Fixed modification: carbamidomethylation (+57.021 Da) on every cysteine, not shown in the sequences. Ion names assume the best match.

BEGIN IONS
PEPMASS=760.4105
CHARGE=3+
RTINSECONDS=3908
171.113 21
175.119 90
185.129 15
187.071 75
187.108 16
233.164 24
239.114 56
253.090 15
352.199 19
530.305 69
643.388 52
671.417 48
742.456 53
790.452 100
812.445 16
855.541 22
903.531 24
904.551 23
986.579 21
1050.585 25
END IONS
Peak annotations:
175.119: y1 +R
530.305: y4 +NQL
643.388: y5 +I
790.452: y6 +F
903.531: y7 +I
1050.585: y8 +M[+15.9949]
986.579: y8-64
171.113: internal GL
Candidate: KLTGGLNQTNTTM[+15.9949]IFINQLR
Confidence: 0.90
Mods: oxidation on M13
Chemical formula: C98H167N29O31S
Theoretical neutral mass: 2278.2104 Da
Error: -0.3 ppm
Matched intensity: 51%
Backbone bonds with an ion: 6 of 19
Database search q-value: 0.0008
Protein match: Recombinase RecA (recA, A0ACD4B200)
Protein positions: 178-197
Order taken from the database: K1-T12, N17-L19

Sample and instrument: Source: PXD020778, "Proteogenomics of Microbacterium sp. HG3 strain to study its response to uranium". The sample was prepared from Microbacterium sp. Conditions of this sample: strain: HG3. Enzyme: trypsin. These spectra were measured on Q Exactive HF.